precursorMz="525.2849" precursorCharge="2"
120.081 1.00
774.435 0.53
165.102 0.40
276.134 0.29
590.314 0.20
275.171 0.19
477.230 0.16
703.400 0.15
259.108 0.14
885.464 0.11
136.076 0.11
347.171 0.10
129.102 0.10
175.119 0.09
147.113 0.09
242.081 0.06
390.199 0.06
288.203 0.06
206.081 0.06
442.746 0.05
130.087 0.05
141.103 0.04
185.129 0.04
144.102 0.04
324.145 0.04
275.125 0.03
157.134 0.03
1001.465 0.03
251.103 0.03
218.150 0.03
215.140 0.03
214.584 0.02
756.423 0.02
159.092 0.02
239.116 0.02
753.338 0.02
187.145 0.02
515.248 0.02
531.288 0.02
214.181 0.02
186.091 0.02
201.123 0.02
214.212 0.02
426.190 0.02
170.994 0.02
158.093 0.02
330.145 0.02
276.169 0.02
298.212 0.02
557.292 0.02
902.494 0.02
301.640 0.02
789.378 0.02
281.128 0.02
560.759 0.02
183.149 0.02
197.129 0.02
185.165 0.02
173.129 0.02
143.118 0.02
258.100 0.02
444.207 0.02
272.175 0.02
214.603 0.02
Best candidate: FQALLSDGAK
Estimated confidence: 0.99
Next best: -
Molecular formula: C47H76N12O15
Share of listed intensity explained: 67%
Bond coverage: 9 of 9
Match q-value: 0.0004
Measured neutral mass: 1048.555 Da
Identified fragments: 120.081 [imm F] | 774.435 [y8] | 276.134 [b2] | 590.314 [y6] | 275.171 [y3] | 477.230 [y5] | 703.400 [y7] | 259.108 [b2-NH3] | 347.171 [b3] | 129.102 [y1-H2O] | 147.113 [y1] | 390.199 [y4] | 442.746 [y9-H2O++] | 130.087 [y1-NH3] | 185.129 [int AL] | 157.134 [int AL-CO] | 218.150 [y2] | 756.423 [y8-H2O] | 239.116 [y5++] | 201.123 [y2-NH3] | 330.145 [b3-NH3] | 298.212 [int ALL] | 902.494 [y9]

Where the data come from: The protease used was trypsin. The instrument in this experiment was Q Exactive HF; ions were fragmented by HCD.